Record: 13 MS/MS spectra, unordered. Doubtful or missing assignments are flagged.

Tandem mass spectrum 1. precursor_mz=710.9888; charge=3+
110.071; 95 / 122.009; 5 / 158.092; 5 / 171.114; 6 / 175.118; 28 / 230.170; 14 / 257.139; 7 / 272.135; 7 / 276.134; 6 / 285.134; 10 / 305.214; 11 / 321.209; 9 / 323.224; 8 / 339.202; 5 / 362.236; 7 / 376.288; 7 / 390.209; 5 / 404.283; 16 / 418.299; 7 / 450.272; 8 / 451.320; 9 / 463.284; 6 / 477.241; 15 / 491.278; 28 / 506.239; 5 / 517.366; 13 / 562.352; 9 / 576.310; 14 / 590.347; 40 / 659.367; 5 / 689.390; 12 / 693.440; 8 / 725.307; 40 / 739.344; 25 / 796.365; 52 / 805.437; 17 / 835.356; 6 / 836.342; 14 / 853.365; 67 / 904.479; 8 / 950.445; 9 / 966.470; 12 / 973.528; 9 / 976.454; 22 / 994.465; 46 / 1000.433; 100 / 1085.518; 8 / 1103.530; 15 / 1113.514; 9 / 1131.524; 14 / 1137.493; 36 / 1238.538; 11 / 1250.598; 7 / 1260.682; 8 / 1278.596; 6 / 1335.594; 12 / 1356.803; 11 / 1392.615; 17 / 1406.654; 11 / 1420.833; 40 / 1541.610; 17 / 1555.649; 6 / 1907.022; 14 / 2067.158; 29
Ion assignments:
mz,ion
175.118,y1 +R
390.209,y3 +TN
477.241,y4 +S
576.310,y5 +V
725.307,y6 +C[+45.9877]
853.365,y7 +Q
1000.433,y8 +F
1137.493,y9 +H
1238.538,y10 +T
1335.594,y11 +P
1392.615,y12 +G
1541.610,y13 +C[+45.9877]
362.236,b1 +[+304.2071]-G
491.278,b2 +E
590.347,b3 +V
739.344,b4 +C[+45.9877]
796.365,b5 +G
994.465,b7 +PT
1131.524,b8 +H
1278.596,b9 +F
1406.654,b10 +Q
1555.649,b11 +C[+45.9877]
158.092,y1-17
272.135,y2-17
835.356,y7-18
836.342,y7-17
976.454,b7-18
1113.514,b8-18
463.284,a2
562.352,a3
966.470,a7
1103.530,a8
1250.598,a9
257.139,HF-28 internal
276.134,FQ internal
285.134,HF internal
110.071,immonium H
305.214,cleaved tag
Match: [+304.2071]-GEVC[+45.9877]GPTHFQC[+45.9877]VSTNR (good)
Protein's organism: Mus musculus

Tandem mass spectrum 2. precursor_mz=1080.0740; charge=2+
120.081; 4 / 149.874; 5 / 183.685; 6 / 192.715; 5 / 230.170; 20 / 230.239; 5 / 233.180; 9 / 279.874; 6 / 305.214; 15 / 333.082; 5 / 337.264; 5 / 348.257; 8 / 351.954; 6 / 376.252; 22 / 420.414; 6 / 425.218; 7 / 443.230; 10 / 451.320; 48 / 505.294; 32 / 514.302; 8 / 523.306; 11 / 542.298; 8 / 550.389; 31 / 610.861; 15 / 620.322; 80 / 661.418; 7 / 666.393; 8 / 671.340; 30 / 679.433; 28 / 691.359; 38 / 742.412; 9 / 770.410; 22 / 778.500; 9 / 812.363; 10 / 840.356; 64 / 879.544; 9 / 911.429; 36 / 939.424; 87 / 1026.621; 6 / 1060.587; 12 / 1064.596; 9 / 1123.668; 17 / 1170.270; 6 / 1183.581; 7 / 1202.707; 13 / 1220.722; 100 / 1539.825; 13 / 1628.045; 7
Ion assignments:
mz,ion
451.320,y1 +K[+304.2071]
550.389,y2 +V
679.433,y3 +E
778.500,y4 +V
879.544,y5 +T
1026.621,y6 +F
1123.668,y7 +P
1220.722,y8 +P
610.861,y8(2+)
1539.825,y11 +AC[+45.9877]V
770.410,y11(2+)
376.252,b1 +[+304.2071]-A
505.294,b2 +E
620.322,b3 +N[+0.9840]
691.359,b4 +A
840.356,b5 +C[+45.9877]
939.424,b6 +V
661.418,y3-18
1202.707,y8-18
348.257,a1
812.363,a5
911.429,a6
443.230,PPFT internal
542.298,PPFTV internal
671.340,PPFTVE internal
120.081,immonium F
305.214,cleaved tag
Match: [+304.2071]-AEN[+0.9840]AC[+45.9877]VPPFTVEVK[+304.2071] (good)
Protein's organism: Mus musculus

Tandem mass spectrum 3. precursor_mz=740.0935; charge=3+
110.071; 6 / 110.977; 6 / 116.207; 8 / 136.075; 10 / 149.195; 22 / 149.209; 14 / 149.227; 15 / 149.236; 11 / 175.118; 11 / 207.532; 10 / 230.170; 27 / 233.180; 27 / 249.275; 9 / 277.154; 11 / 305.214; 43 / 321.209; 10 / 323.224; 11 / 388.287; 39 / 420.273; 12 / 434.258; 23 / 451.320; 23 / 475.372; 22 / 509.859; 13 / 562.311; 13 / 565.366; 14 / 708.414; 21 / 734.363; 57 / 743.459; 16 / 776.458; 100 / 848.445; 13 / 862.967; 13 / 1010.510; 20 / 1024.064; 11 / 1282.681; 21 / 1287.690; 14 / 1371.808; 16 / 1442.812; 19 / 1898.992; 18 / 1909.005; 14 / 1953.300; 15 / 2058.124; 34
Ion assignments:
mz,ion
451.320,y1 +K(+304.21)
565.366,y2 +N
776.458,y4 +PN
434.258,b1 +(+304.21)-E
562.311,b2 +Q
734.363,b4 +GN(+0.98)
1010.510,b6 +IY
1442.812,b7 +K(+304.21)
136.075,immonium Y
305.214,cleaved tag
Match: (+304.21)-EQGN(+0.98)IYK(+304.21)PNNK(+304.21) (good)
Protein's organism: Mus musculus

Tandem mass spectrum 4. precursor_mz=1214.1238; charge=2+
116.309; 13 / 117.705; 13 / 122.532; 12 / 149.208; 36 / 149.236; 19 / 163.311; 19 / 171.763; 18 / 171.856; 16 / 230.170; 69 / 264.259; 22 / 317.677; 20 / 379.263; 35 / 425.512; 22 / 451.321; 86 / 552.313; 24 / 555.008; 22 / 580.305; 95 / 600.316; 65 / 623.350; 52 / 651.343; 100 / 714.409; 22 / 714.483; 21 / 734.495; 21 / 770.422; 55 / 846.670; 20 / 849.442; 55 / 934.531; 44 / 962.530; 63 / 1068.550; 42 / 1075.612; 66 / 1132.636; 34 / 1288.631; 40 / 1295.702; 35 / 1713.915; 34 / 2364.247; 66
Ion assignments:
mz,ion
451.321,y1 +K[+304.2071]
600.316,y2 +C[+45.9877]
770.422,y4 +GL
580.305,b2 +[+304.2071]-GW[+31.9898]
651.343,b3 +A
849.442,b5 +PT
962.530,b6 +L
1075.612,b7 +I
1132.636,b8 +G
1295.702,b9 +Y
1068.550,y7-64
1288.631,y9-64
552.313,a2
623.350,a3
934.531,a6
Match: [+304.2071]-GW[+31.9898]APTLIGYSM[+15.9949]QGLC[+45.9877]K[+304.2071] (tentative)

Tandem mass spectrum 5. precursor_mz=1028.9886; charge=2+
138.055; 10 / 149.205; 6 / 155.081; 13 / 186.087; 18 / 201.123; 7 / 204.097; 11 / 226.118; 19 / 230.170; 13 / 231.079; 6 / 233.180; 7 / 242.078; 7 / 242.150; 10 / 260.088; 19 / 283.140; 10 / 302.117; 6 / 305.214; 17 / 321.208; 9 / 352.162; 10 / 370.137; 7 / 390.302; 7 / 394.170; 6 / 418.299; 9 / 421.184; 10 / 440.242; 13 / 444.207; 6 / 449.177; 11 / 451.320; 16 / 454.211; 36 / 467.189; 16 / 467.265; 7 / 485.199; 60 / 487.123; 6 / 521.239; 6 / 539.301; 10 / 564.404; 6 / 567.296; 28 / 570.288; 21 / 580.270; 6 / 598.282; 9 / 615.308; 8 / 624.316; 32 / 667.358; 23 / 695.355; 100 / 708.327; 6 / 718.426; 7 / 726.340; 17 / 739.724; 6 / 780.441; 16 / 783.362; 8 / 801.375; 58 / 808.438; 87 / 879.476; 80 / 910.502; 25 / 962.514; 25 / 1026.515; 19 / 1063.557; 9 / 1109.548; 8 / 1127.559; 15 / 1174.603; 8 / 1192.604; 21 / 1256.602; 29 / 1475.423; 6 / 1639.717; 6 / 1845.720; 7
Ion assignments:
mz,ion
204.097,y2 +QG
801.375,y9
454.211,b1 +[+304.2071]-C[+45.9877]
567.296,b2 +I
624.316,b3 +G
695.355,b4 +A
808.438,b5 +I
879.476,b6 +A
1026.515,b7 +M[+15.9949]
1127.559,b8 +T
1256.602,b9 +E
186.087,y2-18
783.362,y9-18
962.514,b7-64
1063.557,b8-64
1109.548,b8-18
1192.604,b9-64
539.301,a2
667.358,a4
780.441,a5
155.081,PG internal
226.118,PGA internal
242.078,GSD-18 internal
242.150,LQ internal
260.088,GSD internal
283.140,PGAG internal
444.207,SDLQ internal
485.199,PGAGSD internal
305.214,cleaved tag
Match: [+304.2071]-C[+45.9877]IGAIAM[+15.9949]TEPGAGSDLQG (good)
Protein's organism: Mus musculus

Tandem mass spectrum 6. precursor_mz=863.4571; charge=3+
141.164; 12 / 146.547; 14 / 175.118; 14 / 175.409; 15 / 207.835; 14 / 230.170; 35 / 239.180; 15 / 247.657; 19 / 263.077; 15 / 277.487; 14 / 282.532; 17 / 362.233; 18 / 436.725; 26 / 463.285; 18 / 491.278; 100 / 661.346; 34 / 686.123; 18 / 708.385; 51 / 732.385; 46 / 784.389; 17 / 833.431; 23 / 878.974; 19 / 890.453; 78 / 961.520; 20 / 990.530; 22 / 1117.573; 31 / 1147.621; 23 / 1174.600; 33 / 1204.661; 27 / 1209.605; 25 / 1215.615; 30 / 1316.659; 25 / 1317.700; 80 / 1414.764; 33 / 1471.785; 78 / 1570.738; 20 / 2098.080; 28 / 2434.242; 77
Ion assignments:
mz,ion
175.118,y1 +R
1147.621,y8
1204.661,y9 +G
1317.700,y10 +P(+15.99)
1414.764,y11 +P
1471.785,y12 +G
2098.080,y19
362.233,b1 +(+304.21)-G
491.278,b2 +E
661.346,b4 +P(+15.99)G
732.385,b5 +A
833.431,b6 +T
890.453,b7 +G
1117.573,b9 +VQ
1174.600,b10 +G
463.285,a2
Match: (+304.21)-GEP(+15.99)GATGVQGPP(+15.99)GPAGEEGK(+304.21)R (fair)

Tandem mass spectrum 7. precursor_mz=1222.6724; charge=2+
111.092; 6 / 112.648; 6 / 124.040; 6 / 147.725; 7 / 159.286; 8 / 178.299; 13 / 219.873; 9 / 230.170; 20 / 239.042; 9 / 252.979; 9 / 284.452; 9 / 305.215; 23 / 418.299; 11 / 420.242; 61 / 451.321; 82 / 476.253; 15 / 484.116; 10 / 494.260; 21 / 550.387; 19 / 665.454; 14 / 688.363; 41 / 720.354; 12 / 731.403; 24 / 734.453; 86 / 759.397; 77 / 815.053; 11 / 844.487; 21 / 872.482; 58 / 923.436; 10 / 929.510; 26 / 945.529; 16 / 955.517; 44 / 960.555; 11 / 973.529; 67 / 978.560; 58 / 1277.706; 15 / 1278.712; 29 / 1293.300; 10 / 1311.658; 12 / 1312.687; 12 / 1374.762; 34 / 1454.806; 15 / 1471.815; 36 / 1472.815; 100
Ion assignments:
mz,ion
451.321,y1 +K(+304.21)
550.387,y2 +V
978.560,y5 +PEW(+15.99)
1277.706,y8 +PTT
1374.762,y9 +P
1471.815,y10 +P
420.242,b1 +(+304.21)-D
688.363,b4 +GPN
759.397,b5 +A
872.482,b6 +L
973.529,b7 +T
734.453,y3-18
960.555,y5-18
955.517,b7-18
731.403,a5
844.487,a6
945.529,a7
494.260,PPPTT internal
305.215,cleaved tag
Match: (+304.21)-DGPNALTPPPTTPEW(+15.99)VK(+304.21) (tentative); alternatively (+304.21)-DGPNALTPPPTTP(+15.99)EWVK(+304.21) (speculative)

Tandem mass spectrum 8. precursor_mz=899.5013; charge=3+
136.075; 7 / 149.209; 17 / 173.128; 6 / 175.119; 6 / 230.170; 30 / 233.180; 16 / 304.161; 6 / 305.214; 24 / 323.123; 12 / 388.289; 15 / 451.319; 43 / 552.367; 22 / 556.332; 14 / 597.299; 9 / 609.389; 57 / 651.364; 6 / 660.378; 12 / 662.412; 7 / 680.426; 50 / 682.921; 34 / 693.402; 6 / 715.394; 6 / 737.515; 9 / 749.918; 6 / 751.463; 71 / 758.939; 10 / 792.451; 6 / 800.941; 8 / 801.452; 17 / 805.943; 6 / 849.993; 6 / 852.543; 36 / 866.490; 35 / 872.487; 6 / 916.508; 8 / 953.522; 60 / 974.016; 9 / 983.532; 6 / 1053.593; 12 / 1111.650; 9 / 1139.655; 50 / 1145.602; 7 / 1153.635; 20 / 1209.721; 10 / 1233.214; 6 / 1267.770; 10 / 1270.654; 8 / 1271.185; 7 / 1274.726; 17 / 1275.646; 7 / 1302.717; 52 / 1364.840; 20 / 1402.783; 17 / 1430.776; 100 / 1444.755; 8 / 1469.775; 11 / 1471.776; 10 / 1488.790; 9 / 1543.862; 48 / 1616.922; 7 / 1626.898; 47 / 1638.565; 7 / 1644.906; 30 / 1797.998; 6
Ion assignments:
mz,ion
451.319,y1 +K(+304.21)
552.367,y2 +T
609.389,y3 +G
680.426,y4 +A
751.463,y5 +A
866.490,y6 +N(+0.98)
953.522,y7 +S
1153.635,y9 +TV
737.515,b1 +(+304.21)-K(+304.21)
852.543,b2 +D
1139.655,b5 +TGE
1302.717,b6 +Y
1430.776,b7 +Q
1543.862,b8 +L
1644.906,b9 +T
872.487,b10(2+) +V
662.412,y4-18
1626.898,b9-18
1274.726,a6
1402.783,a7
1616.922,a9
136.075,immonium Y
305.214,cleaved tag
Match: (+304.21)-K(+304.21)DTGEYQLTVSN(+0.98)AAGTK(+304.21) (firm)
Protein's organism: Mus musculus

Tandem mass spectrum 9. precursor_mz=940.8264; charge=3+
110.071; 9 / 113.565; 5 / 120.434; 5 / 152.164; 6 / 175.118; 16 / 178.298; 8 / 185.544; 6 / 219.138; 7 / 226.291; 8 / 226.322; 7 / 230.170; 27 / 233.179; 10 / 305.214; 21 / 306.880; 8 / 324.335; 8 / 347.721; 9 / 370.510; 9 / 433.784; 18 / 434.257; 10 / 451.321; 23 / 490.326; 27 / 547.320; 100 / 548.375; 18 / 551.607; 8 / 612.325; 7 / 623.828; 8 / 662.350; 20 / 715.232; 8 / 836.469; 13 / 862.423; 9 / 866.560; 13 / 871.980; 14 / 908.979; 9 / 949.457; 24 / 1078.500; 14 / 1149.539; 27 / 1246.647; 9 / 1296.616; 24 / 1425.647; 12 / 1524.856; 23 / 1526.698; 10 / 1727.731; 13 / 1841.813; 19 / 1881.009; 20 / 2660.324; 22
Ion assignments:
mz,ion
175.118,y1 +R
547.320,y5
662.350,y6 +D
862.423,y8 +AE
949.457,y9 +S
1078.500,y10 +E
1149.539,y11 +A
1296.616,y12 +F
1425.647,y13 +E
1526.698,y14 +T
1841.813,y16 +PW(+31.99)
434.257,b1 +(+304.21)-E
866.560,b2 +K(+304.21)
433.784,b2(2+)
490.326,b3(2+) +L
1524.856,b7
836.469,b8(2+) +F
871.980,b9(2+) +A
1727.731,y15-17
305.214,cleaved tag
Match: (+304.21)-EK(+304.21)LPW(+31.99)TEFAESAEDGLTTR (good)
Protein's organism: Mus musculus

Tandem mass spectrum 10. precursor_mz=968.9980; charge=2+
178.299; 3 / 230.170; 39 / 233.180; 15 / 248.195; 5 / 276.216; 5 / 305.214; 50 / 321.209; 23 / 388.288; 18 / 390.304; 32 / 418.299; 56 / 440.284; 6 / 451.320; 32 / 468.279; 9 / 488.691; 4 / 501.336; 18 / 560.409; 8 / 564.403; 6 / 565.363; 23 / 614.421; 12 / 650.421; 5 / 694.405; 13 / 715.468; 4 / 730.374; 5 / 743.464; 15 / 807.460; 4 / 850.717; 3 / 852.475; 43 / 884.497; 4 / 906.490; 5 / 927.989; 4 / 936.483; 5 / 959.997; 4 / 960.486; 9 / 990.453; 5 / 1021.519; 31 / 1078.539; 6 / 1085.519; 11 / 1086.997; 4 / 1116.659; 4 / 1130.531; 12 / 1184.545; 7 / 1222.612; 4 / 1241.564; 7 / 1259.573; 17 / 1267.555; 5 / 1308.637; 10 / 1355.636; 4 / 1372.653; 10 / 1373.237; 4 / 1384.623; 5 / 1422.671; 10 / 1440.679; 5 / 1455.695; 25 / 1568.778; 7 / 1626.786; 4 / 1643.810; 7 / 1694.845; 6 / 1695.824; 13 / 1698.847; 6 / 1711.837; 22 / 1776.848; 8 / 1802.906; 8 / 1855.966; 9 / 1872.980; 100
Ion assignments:
mz,ion
451.320,y1 +K(+304.21)
565.363,y2 +N
694.405,y3 +E
852.475,y5 +GT
1130.531,y7 +M(+31.99)D
1259.573,y8 +E
418.299,b1 +(+304.21)-L
807.460,b4 +M(+15.99)IE
1085.519,b6 +M(+31.99)D
1241.564,y8-18
1355.636,y9-17
1455.695,y10-64
501.336,b2-64
614.421,b3-64
743.464,b4-64
906.490,b5-64
1021.519,b6-64
1078.539,b7-64
1308.637,b9-64
1422.671,b10-64
390.304,a1
650.421,a3
959.997,parent-18(2+)
960.486,parent-17(2+)
305.214,cleaved tag
Match: (+304.21)-LM(+15.99)IEM(+31.99)DGTENK(+304.21) (good)

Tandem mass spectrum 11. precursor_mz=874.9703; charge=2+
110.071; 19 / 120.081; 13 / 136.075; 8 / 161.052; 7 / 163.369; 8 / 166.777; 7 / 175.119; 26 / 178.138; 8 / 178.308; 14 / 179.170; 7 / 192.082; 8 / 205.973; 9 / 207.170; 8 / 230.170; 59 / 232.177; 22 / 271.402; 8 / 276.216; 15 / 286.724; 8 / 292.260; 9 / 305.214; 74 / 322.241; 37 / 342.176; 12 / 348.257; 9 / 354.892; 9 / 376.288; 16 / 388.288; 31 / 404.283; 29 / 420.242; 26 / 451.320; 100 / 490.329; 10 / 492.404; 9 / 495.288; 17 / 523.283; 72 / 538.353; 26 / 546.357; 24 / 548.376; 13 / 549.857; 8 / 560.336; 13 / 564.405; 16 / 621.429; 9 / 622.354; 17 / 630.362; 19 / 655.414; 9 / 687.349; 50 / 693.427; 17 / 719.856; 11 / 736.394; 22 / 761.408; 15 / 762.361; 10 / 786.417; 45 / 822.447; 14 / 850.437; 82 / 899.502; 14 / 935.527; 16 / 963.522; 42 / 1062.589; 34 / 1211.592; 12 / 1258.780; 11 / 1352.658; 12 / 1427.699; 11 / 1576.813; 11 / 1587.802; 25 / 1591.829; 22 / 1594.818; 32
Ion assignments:
mz,ion
451.320,y1 +K[+304.2071]
538.353,y2 +S
687.349,y3 +C[+45.9877]
786.417,y4 +V
899.502,y5 +I
523.283,b1 +[+304.2071]-W[+31.9898]
622.354,b2 +V
736.394,b3 +N
850.437,b4 +N
963.522,b5 +I
1062.589,b6 +V
1211.592,b7 +C[+45.9877]
495.288,a1
822.447,a4
935.527,a5
342.176,NNI internal
305.214,cleaved tag
Match: [+304.2071]-W[+31.9898]VNNIVC[+45.9877]SK[+304.2071] (tentative)

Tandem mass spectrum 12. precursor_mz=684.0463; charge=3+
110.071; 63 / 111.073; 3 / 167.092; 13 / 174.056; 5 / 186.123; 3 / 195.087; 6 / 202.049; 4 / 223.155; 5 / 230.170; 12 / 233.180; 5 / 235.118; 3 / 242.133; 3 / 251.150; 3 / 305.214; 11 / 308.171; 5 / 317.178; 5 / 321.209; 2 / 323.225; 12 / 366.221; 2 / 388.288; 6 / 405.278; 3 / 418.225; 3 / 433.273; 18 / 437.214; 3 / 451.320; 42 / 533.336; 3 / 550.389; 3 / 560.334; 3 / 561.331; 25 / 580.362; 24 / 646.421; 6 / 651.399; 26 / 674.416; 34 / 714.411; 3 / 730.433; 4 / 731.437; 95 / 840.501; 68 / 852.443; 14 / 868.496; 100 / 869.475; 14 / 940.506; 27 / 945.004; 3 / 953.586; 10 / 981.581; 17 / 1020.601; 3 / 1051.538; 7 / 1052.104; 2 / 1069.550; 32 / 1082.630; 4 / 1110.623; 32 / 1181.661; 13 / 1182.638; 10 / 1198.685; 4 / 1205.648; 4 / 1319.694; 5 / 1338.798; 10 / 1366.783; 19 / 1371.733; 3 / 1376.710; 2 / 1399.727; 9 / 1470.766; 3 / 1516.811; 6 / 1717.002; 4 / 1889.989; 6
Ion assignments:
mz,ion
451.320,y1 +K(+304.21)
580.362,y2 +E
651.399,y3 +A
869.475,y4 +W(+31.99)
940.506,y5 +A
1069.550,y6 +E
1182.638,y7 +I
1319.694,y8 +H
1376.710,y9 +G
433.273,b1 +(+304.21)-Q
561.331,b2 +Q
674.416,b3 +L
731.437,b4 +G
868.496,b5 +H
981.581,b6 +I
1110.623,b7 +E
1181.661,b8 +A
1399.727,b9 +W(+31.99)
1470.766,b10 +A
852.443,y4-17
1051.538,y6-18
714.411,b4-17
405.278,a1
533.336,a2
646.421,a3
840.501,a5
953.586,a6
1082.630,a7
1371.733,a9
167.092,GH-28 internal
195.087,GH internal
223.155,HI-28 internal
251.150,HI internal
308.171,LGH internal
437.214,GHIE internal
110.071,immonium H
305.214,cleaved tag
111.073,immonium H iso1
Match: (+304.21)-QQLGHIEAW(+31.99)AEK(+304.21) (good)
Protein's organism: Mus musculus

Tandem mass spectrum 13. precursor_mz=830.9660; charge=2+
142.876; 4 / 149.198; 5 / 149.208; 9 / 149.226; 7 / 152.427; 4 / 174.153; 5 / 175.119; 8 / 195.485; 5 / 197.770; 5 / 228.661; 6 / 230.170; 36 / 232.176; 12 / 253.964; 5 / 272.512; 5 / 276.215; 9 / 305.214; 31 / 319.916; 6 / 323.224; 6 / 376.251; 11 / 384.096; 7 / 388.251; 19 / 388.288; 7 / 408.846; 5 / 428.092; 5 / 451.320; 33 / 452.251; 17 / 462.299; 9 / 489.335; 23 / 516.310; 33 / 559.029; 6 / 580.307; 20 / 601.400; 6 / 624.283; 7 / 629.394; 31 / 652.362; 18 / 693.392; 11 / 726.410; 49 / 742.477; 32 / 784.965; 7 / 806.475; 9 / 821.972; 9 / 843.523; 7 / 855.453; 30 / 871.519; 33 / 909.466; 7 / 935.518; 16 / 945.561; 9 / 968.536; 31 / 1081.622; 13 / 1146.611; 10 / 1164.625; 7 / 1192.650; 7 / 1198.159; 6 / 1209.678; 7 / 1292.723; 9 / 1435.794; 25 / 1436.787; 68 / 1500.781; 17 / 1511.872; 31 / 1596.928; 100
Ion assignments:
mz,ion
451.320,y1 +K(+304.21)
726.410,y3 +GW(+31.99)
855.453,y4 +E
968.536,y5 +L
1081.622,y6 +I
1209.678,y7 +Q
452.251,b1 +(+304.21)-M(+15.99)
580.307,b2 +Q
693.392,b3 +I
806.475,b4 +L
935.518,b5 +E
652.362,y2-17
1192.650,y7-17
516.310,b2-64
629.394,b3-64
742.477,b4-64
871.519,b5-64
1146.611,b7-64
305.214,cleaved tag
Match: (+304.21)-M(+15.99)QILEGW(+31.99)K(+304.21) (good)
Protein's organism: Mus musculus

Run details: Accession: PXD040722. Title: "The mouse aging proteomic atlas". Taxonomy: Mus musculus. The enzyme used for digestion was trypsin. Mass spectrometer: Orbitrap Fusion Lumos.